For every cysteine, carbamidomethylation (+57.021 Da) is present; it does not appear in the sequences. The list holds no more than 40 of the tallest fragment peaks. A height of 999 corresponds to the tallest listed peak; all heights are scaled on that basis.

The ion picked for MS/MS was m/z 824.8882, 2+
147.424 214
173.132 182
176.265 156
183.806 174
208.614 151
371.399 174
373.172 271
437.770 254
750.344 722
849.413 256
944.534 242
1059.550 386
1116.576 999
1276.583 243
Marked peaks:
1116.576 y10
750.344 y6
1059.550 y9
373.172 b4
849.413 y7
Peptide candidates:
1) DGVTCGPLVNMEQTK (confidence 90%)
PTMs: only the fixed ones
Elemental formula: C67H113N19O25S2
Monoisotopic mass: 1647.7596 Da
Intensity explained: 60%
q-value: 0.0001
From protein: Succinate-semialdehyde dehydrogenase, mitochondrial (LOC113497954, A0A7E5VZ48)

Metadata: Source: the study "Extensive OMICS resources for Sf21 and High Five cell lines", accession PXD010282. Species in the dataset: Spodoptera frugiperda and Trichoplusia ni. Sample details: strain: High Five; material: cells; extract: tryptic peptides, high pH reversed-phase prefractionated; method: MaxQuant Andromeda peak list, HCD FTMS. The digest was prepared with trypsin. Processing: isotope clusters collapsed and converted to charge 1; other peaks left as measured.